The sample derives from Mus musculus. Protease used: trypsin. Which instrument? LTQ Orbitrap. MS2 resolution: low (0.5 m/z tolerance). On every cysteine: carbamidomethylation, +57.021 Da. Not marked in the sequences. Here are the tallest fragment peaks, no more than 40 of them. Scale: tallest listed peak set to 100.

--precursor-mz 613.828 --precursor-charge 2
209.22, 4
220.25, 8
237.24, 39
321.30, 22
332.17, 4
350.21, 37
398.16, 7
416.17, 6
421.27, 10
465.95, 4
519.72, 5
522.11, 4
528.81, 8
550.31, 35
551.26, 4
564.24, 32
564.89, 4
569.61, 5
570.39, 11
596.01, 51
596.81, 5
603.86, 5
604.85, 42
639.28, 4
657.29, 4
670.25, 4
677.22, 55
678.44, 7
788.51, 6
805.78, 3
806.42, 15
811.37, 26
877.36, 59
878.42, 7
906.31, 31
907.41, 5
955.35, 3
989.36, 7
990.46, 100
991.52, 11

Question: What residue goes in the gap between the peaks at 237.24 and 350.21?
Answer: The separation is 112.97, consistent with leucine or isoleucine (L/I) at residue mass 113.08.

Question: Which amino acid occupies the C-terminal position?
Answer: Lysine, symbol K.

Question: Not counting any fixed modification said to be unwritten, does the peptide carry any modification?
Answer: Yes, it bears a heavy SILAC label on K12.

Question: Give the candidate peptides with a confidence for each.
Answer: VHLAEPSGDPAK[Label:13C(6)] [99%]

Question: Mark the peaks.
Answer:
y3: 321.30
y7: 677.22
y8: 806.42
y9: 877.36
y10: 990.46
y11(2+): 564.24
b2: 237.24
b3: 350.21
b4: 421.27
b5: 550.31
b9: 906.31
y8-18: 788.51
b3-18: 332.17
a2: 209.22
precursor-18(2+): 604.85
b5 M+1: 551.26
b9 M+1: 907.41
y10 M+1: 991.52

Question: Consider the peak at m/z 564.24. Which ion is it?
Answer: Assignment for m/z 564.24: y11(2+), i.e. the last 11 residues (HLAEPSGDPAK), charge 2+.

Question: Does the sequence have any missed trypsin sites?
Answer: No site was missed.

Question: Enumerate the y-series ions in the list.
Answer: y3, y7, y8, y9, y10 and y11.